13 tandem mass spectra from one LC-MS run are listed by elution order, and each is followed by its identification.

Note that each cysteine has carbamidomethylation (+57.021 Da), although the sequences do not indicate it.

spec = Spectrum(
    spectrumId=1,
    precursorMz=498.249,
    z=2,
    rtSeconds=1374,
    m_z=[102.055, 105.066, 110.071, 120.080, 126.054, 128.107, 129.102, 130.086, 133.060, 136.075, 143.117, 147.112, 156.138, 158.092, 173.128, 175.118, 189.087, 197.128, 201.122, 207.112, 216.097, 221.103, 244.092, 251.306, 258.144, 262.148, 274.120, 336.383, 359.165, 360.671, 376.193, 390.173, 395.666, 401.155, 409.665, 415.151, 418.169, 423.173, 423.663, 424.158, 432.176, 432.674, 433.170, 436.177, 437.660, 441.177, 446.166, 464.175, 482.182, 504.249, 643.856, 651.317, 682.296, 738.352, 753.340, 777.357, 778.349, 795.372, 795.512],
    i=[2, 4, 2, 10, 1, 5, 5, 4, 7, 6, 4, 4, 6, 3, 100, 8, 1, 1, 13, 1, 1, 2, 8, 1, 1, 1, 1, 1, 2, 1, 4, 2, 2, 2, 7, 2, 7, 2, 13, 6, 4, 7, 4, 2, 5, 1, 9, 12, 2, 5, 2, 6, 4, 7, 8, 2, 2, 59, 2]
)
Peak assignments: 120.080: immonium F, 158.092: y1-NH3, 173.128: a2, 175.118: y1, 201.122: b2, 258.144: b3, 262.148: y2, 359.165: y3-NH3, 360.671: y6-H2O^2, 376.193: y3, 390.173: FQN internal, 504.249: y4, 651.317: y5, 738.352: y6, 777.357: y7-H2O, 778.349: y7-NH3, 795.372: y7
Sequence: SIGSFQNSR [0.99]
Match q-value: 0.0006
Neutral mass: 994.483 Da

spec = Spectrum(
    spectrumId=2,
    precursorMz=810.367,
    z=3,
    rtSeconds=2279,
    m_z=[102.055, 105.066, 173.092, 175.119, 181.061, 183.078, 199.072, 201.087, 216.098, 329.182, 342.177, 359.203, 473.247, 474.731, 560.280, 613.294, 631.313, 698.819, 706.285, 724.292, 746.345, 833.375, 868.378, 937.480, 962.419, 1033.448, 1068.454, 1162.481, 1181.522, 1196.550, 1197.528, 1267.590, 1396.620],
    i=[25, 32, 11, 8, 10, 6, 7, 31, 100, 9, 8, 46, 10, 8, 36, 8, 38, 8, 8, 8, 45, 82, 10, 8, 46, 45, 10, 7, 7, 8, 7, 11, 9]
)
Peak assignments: 102.055: immonium E, 173.092: AE-CO internal, 175.119: y1, 183.078: AE-H2O internal, 199.072: b2-NH3, 201.087: AE internal, 216.098: b2, 329.182: b3, 342.177: y3-NH3, 359.203: y3, 473.247: y4, 560.280: y5, 631.313: y6, 698.819: b14^2, 746.345: y7, 833.375: y8, 962.419: y9, 1033.448: y10, 1162.481: y11, 1196.550: b12, 1267.590: b13, 1396.620: b14
Sequence: SQLGAIHASSEDAEAESDASNPSR [0.99]
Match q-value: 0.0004
Neutral mass: 2428.079 Da

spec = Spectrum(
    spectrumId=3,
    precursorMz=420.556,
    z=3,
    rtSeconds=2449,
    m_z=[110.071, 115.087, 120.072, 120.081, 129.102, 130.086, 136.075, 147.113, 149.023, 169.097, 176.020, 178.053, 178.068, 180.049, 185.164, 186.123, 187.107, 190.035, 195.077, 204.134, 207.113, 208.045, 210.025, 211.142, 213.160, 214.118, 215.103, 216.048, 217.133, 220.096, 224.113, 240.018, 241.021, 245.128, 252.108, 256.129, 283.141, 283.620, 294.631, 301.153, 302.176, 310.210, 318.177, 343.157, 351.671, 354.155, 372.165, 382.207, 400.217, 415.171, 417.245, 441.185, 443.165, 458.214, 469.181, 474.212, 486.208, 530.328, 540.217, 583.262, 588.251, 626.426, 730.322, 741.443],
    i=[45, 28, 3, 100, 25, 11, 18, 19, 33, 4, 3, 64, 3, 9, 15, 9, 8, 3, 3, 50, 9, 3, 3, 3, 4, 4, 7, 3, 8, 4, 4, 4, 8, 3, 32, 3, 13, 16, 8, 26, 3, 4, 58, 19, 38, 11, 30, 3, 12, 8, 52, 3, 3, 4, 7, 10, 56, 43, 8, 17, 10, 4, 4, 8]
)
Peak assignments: 110.071: immonium H, 120.081: immonium F, 129.102: y1-H2O, 130.086: y1-NH3, 136.075: immonium Y, 147.113: y1, 185.164: IV-CO internal, 186.123: y2-H2O, 187.107: y2-NH3, 204.134: y2, 207.113: a2, 213.160: IV internal, 214.118: VN internal, 217.133: PF-CO internal, 224.113: HN-CO internal, 245.128: PF internal, 252.108: HN internal, 283.620: b5-NH3^2, 301.153: y3-NH3, 318.177: y3, 354.155: b3-H2O, 372.165: b3, 400.217: y4-NH3, 415.171: YHN internal, 417.245: y4, 458.214: a4, 469.181: b4-NH3, 486.208: b4, 530.328: y5, 583.262: b5
Sequence: AYHNPFIVNGK [0.99]
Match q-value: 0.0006
Neutral mass: 1258.646 Da

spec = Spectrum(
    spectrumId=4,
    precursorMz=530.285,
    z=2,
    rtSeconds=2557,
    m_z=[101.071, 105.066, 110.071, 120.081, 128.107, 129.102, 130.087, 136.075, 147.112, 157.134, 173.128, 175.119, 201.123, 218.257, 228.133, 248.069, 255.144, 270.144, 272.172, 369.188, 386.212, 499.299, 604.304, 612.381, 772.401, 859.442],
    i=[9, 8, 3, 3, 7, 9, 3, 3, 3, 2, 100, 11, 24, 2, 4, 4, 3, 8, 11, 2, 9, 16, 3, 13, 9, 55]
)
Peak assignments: 173.128: a2, 175.119: y1, 201.123: b2, 228.133: LN internal, 248.069: SC internal, 255.144: y2-NH3, 270.144: b3-H2O, 272.172: y2, 369.188: y3-NH3, 386.212: y3, 499.299: y4, 612.381: y5, 859.442: y7
Sequence: TVSCLLNPR [0.99]
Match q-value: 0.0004
Neutral mass: 1058.555 Da

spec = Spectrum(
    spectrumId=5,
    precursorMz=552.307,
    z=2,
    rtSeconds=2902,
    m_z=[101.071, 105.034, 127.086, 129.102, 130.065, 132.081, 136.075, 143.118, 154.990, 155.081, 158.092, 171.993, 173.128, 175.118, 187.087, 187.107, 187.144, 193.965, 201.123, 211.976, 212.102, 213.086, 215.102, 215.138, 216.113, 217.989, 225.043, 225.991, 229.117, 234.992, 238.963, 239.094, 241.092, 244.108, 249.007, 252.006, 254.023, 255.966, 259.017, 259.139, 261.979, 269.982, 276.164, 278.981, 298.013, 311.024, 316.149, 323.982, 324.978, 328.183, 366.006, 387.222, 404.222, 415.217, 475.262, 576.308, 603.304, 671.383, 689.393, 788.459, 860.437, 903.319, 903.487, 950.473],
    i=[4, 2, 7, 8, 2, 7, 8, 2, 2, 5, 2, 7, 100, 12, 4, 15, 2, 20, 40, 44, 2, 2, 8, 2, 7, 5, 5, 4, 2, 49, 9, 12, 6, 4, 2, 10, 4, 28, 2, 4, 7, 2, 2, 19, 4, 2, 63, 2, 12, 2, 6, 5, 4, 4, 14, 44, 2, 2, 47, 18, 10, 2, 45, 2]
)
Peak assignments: 101.071: immonium Q, 158.092: y1-NH3, 173.128: a2, 175.118: y1, 187.107: DV-CO internal, 187.144: LT-CO internal, 201.123: b2, 215.102: DV internal, 215.138: LT internal, 229.117: LD internal, 259.139: y2-NH3, 276.164: y2, 316.149: b3, 328.183: LDV internal, 387.222: a4, 404.222: y3, 415.217: b4, 475.262: y4, 576.308: y5, 671.383: y6-H2O, 689.393: y6, 788.459: y7, 903.487: y8
Sequence: SLDVLTAQTR [0.99]
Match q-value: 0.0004
Neutral mass: 1102.599 Da

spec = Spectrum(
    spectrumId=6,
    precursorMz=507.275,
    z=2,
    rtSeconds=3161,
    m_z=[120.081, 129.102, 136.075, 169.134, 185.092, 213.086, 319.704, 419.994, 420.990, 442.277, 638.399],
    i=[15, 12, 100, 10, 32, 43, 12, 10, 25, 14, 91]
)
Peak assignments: 136.075: immonium Y, 185.092: a2, 213.086: b2, 319.704: y6^2, 442.277: y4, 638.399: y6
Sequence: DPYPVAVPR [0.90]
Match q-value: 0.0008
Neutral mass: 1012.535 Da

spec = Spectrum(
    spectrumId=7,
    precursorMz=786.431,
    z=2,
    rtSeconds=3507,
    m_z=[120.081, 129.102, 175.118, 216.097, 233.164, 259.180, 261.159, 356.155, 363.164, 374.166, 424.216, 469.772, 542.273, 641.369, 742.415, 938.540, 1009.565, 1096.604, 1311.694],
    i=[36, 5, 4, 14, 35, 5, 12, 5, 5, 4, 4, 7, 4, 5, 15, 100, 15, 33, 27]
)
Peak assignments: 120.081: immonium F, 175.118: y1, 216.097: SGA internal, 233.164: a2, 261.159: b2, 469.772: y10^2, 641.369: y7, 742.415: y8, 938.540: y10, 1009.565: y11, 1096.604: y12, 1311.694: y15
Sequence: FISGASAPVTGPAAAVR [0.90]
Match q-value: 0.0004
Neutral mass: 1570.847 Da

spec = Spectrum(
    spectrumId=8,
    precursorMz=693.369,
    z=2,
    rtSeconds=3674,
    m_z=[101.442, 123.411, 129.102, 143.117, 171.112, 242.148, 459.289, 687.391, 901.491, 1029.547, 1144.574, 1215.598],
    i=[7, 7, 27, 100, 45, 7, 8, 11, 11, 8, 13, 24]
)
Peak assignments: 129.102: y1-H2O, 143.117: a2, 171.112: b2, 242.148: b3, 459.289: y5, 687.391: y7, 901.491: y9, 1029.547: y11, 1144.574: y12, 1215.598: y13
Sequence: AVADGADVIDVGGVK [0.90]
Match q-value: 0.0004
Neutral mass: 1384.723 Da

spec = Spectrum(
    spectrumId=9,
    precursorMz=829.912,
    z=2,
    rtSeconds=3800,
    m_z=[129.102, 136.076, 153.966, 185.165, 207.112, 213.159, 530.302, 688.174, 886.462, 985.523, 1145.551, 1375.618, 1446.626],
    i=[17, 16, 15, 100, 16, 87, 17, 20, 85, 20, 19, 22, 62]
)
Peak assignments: 185.165: a2, 213.159: b2, 530.302: y5, 886.462: y8, 985.523: y9, 1145.551: y10, 1375.618: y12, 1446.626: y13
Sequence: VLADDCVNLEQGGLR [0.90]
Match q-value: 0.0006
Neutral mass: 1657.809 Da

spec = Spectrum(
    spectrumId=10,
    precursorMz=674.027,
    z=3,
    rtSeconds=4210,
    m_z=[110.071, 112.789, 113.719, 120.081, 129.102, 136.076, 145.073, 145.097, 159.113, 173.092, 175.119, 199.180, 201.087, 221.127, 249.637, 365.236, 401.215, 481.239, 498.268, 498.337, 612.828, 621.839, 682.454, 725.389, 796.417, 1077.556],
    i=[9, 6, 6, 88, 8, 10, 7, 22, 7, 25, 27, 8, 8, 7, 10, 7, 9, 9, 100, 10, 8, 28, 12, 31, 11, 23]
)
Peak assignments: 110.071: immonium H, 120.081: immonium F, 145.097: a2, 173.092: b2, 175.119: y1, 249.637: y4^2, 401.215: y3, 481.239: y4-NH3, 498.268: y4, 612.828: b12^2, 725.389: y6
Sequence: TAIIIHAGADNFANIPPER [0.90]
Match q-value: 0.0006
Neutral mass: 2019.059 Da

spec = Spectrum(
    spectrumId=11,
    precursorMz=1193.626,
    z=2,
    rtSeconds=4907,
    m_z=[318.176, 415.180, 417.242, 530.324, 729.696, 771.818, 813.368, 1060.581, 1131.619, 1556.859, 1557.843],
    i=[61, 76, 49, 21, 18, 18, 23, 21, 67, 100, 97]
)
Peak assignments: 318.176: y3, 415.180: b4, 417.242: y4, 530.324: y5, 813.368: b8-NH3, 1060.581: y11, 1131.619: y12, 1556.859: y16
Sequence: LEGDISNTPQTVATGSATLLVGNK [0.90]
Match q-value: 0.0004
Neutral mass: 2385.237 Da

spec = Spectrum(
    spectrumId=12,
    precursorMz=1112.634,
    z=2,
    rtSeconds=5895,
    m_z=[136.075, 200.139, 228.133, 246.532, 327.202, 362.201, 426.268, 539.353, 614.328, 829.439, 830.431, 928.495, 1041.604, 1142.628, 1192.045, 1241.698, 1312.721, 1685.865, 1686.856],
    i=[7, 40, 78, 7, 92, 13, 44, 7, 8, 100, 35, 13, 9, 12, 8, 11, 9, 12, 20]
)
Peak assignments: 200.139: a2, 228.133: b2, 327.202: b3, 362.201: y4, 426.268: b4, 539.353: b5, 829.439: y9, 928.495: y10, 1041.604: y11, 1142.628: y12, 1241.698: y13, 1312.721: y14
Sequence: NIVVIGSGATAVTLVPALADSGAK [0.90]
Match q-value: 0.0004
Neutral mass: 2223.253 Da

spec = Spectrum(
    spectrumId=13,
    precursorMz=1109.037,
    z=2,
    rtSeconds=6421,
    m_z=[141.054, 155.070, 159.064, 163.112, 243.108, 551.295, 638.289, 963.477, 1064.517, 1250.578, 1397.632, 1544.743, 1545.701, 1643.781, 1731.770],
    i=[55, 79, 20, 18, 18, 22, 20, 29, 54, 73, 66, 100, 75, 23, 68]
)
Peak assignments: 243.108: b3, 551.295: y5, 963.477: y9, 1064.517: y10, 1250.578: y12, 1397.632: y13, 1544.743: y14, 1643.781: y15
Sequence: AGNMLSVFFGETPVTDFASAR [0.90]
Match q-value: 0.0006
Neutral mass: 2216.059 Da

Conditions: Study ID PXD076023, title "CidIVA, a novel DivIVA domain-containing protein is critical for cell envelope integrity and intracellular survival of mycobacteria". The study examines the function of DivIVA-domain proteins of Mycobacterium smegmatis, here the interaction partners of Msm5083 in lipid biogenesis. Anti-FLAG immunoprecipitates from a strain expressing 3XFLAG-tagged Msm5083 and from a control strain carrying the empty 3XFLAG vector, both grown 12 h, were compared in four biological replicates each. Sample conditions: organism: Mycobacterium smegmatis; material: cell lysate immunoprecipitate; treatment: anti-FLAG pull-down; time: 12 h growth. Protease: trypsin. Spectra were acquired by HCD fragmentation; the instrument was orbitrap.